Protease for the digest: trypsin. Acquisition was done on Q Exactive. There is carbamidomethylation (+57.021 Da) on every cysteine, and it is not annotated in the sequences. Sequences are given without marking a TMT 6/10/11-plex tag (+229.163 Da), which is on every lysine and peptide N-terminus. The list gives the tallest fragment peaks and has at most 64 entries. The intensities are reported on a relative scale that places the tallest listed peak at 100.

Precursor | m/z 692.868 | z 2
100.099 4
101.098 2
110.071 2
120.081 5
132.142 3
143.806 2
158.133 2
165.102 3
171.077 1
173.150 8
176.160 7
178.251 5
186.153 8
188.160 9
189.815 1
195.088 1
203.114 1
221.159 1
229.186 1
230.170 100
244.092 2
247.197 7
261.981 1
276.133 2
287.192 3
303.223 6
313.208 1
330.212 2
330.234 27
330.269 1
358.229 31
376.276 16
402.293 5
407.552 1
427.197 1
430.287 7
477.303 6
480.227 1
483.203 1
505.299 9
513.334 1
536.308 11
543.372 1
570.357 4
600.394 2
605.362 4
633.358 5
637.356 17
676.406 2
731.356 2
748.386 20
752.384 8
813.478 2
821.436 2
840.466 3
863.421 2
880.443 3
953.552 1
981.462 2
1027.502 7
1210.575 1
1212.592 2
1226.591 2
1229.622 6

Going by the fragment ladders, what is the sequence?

Taking the precursor at m/z 692.868 with its charge of 2+, we get a neutral mass of 1383.721 Da.

y series, read from the C-terminus, beginning at water plus a proton (19.018):
y1 376.276: +357.258 = K(+229.16)
y2 536.308: +160.032 = C(+57.02)
y3 637.356: +101.048 = T
y4 752.384: +115.028 = D
y5 880.443: +128.059 = Q
y6 1027.502: +147.059 = F
Delta mass, final y ion to intact peptide (MH+): 357.23 = Q with the terminal +229.16

Stepping through the b ions from the N-terminus, beginning from a proton (1.007):
b1 358.229: +357.222 = Q with the terminal +229.16
b2 505.299: +147.070 = F
b3 633.358: +128.059 = Q
b4 748.386: +115.028 = D
What remains between the final b ion and the whole peptide (MH+, less water)? 618.33 = a gap (residues unknown)

Match = QFQDTCK, mass (calc.) = 1383.722 Da.

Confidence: confident
Annotated peaks:
| m/z | ion |
|---|---|
| 120.081 | F immonium |
| 230.170 | tag ion |
| 244.092 | int QD |
| 276.133 | int FQ |
| 330.234 | a1 |
| 358.229 | b1 |
| 376.276 | y1 |
| 477.303 | a2 |
| 505.299 | b2 |
| 536.308 | y2 |
| 605.362 | a3 |
| 633.358 | b3 |
| 637.356 | y3 |
| 731.356 | b4-NH3 |
| 748.386 | b4 |
| 752.384 | y4 |
| 863.421 | y5-NH3 |
| 880.443 | y5 |
| 1027.502 | y6 |